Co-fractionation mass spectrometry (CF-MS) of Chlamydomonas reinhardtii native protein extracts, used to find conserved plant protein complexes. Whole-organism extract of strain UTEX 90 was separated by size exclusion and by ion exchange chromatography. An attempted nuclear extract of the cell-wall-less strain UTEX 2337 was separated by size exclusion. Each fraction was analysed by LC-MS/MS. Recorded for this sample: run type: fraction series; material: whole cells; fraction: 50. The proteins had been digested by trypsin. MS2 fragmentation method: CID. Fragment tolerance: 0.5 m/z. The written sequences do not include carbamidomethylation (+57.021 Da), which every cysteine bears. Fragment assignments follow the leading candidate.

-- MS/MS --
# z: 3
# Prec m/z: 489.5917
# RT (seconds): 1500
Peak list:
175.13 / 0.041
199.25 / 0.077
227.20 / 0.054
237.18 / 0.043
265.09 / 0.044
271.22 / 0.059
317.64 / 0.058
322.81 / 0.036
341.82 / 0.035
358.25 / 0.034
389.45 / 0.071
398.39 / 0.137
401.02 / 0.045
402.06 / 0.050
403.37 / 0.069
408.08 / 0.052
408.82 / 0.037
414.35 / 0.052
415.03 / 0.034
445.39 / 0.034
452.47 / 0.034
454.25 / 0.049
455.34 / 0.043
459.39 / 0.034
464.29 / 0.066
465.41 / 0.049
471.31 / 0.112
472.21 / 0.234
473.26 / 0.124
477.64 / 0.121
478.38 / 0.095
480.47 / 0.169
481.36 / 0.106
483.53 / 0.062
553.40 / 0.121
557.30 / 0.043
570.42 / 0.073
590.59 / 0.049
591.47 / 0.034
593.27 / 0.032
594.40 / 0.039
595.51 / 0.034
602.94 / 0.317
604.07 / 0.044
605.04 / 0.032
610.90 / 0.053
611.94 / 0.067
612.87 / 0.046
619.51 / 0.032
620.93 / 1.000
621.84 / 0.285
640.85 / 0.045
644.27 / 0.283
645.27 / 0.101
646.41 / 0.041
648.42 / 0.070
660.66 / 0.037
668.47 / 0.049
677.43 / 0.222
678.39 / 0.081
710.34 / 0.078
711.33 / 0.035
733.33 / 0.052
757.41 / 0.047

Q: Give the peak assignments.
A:
227.20,b2
557.30,y4
620.93,y10++
644.27,y5
645.27,y5 M+1
677.43,y11++
710.34,b6
711.33,b6 M+1
757.41,y6

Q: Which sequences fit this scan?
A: LLTHNMLSCHIK, probability 99%

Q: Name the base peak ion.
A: It is y10++ at m/z 620.93: the last 10 residues (THNMLSCHIK), charge 2+.